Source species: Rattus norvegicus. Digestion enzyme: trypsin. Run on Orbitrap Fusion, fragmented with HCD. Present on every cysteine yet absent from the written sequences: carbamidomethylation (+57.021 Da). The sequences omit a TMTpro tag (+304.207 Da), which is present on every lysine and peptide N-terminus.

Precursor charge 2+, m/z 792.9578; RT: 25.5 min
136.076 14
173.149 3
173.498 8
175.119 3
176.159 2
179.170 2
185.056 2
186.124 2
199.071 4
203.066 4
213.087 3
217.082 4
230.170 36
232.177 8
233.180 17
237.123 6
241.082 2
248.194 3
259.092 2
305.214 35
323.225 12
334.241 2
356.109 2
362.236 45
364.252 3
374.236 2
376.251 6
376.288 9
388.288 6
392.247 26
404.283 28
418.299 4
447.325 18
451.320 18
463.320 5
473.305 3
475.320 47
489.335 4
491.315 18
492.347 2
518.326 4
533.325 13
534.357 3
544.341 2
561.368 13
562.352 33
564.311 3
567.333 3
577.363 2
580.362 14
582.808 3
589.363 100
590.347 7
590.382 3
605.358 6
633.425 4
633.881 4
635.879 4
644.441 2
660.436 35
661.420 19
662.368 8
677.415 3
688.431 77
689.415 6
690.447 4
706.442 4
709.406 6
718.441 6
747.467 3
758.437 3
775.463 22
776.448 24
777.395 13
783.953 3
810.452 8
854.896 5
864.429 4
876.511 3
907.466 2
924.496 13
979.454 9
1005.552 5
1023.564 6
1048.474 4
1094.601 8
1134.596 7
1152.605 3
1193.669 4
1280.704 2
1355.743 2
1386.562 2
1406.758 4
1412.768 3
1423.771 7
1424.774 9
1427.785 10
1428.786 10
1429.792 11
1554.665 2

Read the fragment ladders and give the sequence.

The precursor appears at m/z 792.9578 with charge 2+; its neutral mass is 1583.901 Da.

The y-ion series, read from the C-terminus, with a start of 19.018 (water plus a proton):
y1 451.320: +432.302 = K(+304.21)
y2 580.362: +129.042 = E
y3 709.406: +129.044 = E
y4 810.452: +101.046 = T
y5 924.496: +114.044 = N
y6 1023.564: +99.068 = V
y7 1094.601: +71.037 = A
y8 1193.669: +99.068 = V
Gap from the last y ion to MH+: 391.24 = S with the terminal +304.21

Reading the b ions from the N-terminus, with a proton (1.007) as the start:
b1 392.247: +391.240 = S with the terminal +304.21
b2 491.315: +99.068 = V
b3 562.352: +71.037 = A
b4 661.420: +99.068 = V
b5 775.463: +114.043 = N
b6 876.511: +101.048 = T
b7 1005.552: +129.041 = E
b8 1134.596: +129.044 = E
Final b -> MH+ less water: 432.30 = K(+304.21)

SVAVNTEEK matches; calculated mass 1583.902 Da.

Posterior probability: 99%
Fragment annotation:
whole tag	305.214
a1	364.252
b1	392.247
y1	451.320
a2	463.320
b2-H2O	473.305
b2	491.315
a3	534.357
b3-H2O	544.341
b3	562.352
y2	580.362
a4	633.425
b4	661.420
y3	709.406
a5	747.467
b5-NH3	758.437
b5	775.463
prec-H2O++	783.953
y4	810.452
b6	876.511
y5-NH3	907.466
y5	924.496
b7	1005.552
y6	1023.564
y7	1094.601
b8	1134.596
y8	1193.669